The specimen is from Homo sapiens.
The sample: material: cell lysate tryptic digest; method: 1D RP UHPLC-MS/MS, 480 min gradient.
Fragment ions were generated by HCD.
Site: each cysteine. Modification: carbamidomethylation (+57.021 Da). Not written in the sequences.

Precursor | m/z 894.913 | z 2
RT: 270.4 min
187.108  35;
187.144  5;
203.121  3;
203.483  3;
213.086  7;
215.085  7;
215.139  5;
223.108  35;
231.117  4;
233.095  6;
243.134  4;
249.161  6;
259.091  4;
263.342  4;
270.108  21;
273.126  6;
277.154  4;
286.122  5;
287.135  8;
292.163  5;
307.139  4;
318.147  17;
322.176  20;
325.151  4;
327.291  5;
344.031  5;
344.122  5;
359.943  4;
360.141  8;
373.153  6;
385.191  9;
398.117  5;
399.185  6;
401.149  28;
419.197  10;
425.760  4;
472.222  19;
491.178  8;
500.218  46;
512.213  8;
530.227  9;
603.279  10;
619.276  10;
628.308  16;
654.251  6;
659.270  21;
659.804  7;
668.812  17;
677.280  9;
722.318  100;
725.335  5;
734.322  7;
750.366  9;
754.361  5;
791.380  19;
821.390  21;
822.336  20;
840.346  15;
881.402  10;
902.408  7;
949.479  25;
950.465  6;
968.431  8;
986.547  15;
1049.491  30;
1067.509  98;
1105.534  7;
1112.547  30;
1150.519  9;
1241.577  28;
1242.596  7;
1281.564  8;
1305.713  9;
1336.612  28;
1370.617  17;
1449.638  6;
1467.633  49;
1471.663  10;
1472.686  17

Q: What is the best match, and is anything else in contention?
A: SVMTEEYKVPDGMVGF
Reliability: firm

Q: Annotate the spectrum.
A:
722.318,y7
1067.509,b9
1467.633,b13
500.218,int PDGMV
187.108,b2
223.108,y2
1112.547,y10
1049.491,b9-H2O
1336.612,b12
1241.577,y11
401.149,int PDGM
949.479,y9
821.390,y8
270.108,int PDG
659.270,b6-H2O
322.176,y3
822.336,b7-H2O
318.147,b3
668.812,b12²⁺
1370.617,y12
840.346,b7
419.197,b4
1471.663,y13
530.227,b5-H2O
677.280,b6
968.431,b8
491.178,int MTEE
360.141,int TEE
215.085,int MT-H2O
734.322,b13²⁺
213.086,int PD
659.804,b12-H2O²⁺
233.095,int MT
1449.638,b13-H2O
725.335,b13-H2O²⁺
259.091,int EE
231.117,int VM
203.121,int VM-CO

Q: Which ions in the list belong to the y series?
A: y2, y3, y7, y8, y9, y10, y11, y12 and y13.